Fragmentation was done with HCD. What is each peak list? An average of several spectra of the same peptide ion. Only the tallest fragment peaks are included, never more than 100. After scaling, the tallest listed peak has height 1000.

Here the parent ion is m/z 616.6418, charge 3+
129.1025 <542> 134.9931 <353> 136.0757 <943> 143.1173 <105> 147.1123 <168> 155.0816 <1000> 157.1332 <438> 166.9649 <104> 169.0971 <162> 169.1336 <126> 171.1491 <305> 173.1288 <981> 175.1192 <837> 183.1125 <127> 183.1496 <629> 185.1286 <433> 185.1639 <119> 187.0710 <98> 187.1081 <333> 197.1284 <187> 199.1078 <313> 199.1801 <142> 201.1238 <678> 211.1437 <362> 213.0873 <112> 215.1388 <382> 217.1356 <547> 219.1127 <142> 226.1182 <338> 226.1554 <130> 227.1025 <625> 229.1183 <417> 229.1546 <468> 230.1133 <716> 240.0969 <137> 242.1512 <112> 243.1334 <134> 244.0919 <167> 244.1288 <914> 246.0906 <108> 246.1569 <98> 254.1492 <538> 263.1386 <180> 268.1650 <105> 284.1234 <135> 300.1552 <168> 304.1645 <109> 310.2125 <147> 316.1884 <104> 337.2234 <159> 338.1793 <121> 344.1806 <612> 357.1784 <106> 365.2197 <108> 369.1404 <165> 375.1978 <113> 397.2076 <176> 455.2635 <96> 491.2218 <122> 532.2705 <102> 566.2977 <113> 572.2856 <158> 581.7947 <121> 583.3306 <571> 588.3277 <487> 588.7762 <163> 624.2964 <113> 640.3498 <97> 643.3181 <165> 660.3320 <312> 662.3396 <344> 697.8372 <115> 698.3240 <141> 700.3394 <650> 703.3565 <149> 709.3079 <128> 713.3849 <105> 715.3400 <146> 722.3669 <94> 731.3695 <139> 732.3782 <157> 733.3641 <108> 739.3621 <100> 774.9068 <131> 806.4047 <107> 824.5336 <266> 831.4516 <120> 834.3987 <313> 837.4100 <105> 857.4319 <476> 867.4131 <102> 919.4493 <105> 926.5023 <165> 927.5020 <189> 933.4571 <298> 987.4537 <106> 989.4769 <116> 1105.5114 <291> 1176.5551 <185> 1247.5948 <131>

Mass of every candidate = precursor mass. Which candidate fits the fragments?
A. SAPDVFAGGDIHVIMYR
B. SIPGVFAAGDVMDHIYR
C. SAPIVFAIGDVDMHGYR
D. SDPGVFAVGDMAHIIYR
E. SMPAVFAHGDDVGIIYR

B; SIPGVFAAGDVMDHIYR.

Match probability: 99%
Assignments:
173.13  a_2
136.08  Y immonium
175.12  y_1
201.12  b_2
583.33  b_6-H2O
254.15  int(PGV)
588.33  y_4
834.40  y_6
933.46  y_7
1105.51  y_9
1176.56  y_10
244.09  int(AGD)
588.78  y_10++
703.36  y_5
1247.59  y_11
183.11  b_2-H2O
338.18  y_2
697.84  y_12++
624.30  y_11++
375.20  int(GVFA)
304.16  int(GVF)
837.41  b_16++
268.17  int(IPG)